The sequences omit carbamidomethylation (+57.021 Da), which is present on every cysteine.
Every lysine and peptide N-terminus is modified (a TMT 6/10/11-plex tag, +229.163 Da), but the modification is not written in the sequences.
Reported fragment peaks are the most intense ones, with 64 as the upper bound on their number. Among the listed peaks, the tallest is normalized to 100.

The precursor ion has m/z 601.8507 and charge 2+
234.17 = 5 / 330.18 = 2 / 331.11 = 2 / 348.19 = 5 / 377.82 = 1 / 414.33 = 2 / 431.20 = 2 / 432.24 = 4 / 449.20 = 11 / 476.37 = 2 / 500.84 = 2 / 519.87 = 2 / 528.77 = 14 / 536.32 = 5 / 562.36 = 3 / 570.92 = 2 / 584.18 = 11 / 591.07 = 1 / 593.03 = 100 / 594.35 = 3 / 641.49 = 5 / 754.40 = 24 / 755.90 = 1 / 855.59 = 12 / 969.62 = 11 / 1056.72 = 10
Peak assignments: y2 234.17, y3 348.19, y4 449.20, y5 562.36, b2 414.33, b4 641.49, b5 754.40, b6 855.59, b7 969.62, b8 1056.72, y3-H2O 330.18, y3-NH3 331.11, y4-H2O 431.20, y4-NH3 432.24, precursor-H2O++ 593.03
Top candidate: ALNLLTNSQ
Confidence: confident, 99%
Error: -0.1 ppm
Intensity explained: 81%
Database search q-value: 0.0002
Taxon: Paratrimastix pyriformis
Measured neutral mass: 1201.687 Da
Order not shown by the fragments: A1-L2, N3-L4

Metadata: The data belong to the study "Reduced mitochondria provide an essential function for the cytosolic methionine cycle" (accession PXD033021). The sample comes from Paratrimastix pyriformis. Digestion protease: trypsin. Mass spectrometer Orbitrap Fusion, fragmentation CID. Expect fragment mass errors of up to 0.5 m/z.